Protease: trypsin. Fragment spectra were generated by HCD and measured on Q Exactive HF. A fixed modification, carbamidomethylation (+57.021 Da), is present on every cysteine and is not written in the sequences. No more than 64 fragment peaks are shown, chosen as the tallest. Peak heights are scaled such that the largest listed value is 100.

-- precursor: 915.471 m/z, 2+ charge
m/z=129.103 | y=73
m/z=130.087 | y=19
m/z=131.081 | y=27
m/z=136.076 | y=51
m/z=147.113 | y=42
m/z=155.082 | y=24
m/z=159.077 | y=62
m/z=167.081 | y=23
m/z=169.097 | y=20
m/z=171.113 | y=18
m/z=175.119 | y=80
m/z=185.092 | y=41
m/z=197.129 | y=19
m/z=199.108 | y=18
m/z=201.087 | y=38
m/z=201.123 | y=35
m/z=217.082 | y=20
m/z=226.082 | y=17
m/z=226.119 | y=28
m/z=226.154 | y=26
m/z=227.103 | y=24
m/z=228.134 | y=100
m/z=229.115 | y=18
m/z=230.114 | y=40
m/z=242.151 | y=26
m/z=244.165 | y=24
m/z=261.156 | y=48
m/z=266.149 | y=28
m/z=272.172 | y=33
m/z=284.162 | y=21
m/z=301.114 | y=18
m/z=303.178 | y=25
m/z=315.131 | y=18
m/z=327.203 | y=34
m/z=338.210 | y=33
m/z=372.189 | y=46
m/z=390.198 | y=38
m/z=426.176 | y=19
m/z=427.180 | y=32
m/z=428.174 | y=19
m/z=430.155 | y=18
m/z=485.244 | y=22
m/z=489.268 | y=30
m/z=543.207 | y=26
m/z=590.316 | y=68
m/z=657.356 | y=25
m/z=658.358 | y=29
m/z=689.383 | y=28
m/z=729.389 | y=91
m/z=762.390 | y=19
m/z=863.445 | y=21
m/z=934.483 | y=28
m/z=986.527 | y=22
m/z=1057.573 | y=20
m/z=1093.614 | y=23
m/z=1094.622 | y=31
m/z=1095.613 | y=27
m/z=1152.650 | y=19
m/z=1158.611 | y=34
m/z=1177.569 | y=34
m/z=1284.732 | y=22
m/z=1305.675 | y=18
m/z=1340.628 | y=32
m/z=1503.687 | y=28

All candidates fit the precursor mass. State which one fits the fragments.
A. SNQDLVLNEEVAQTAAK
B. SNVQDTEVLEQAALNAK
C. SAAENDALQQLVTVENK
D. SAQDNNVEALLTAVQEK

Option C.

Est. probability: 0.99
Ion assignments: 147.113 y1; 261.156 y2; 390.198 y3; 489.268 y4; 590.316 y5; 689.383 y6; 159.077 b2; 230.114 b3; 129.103 y1-H2O; 130.087 y1-NH3; 372.189 y3-H2O; 863.445 y16-NH3++; 131.081 a2; 301.114 internal-NDA; 315.131 internal-AEN; 430.155 internal-AEND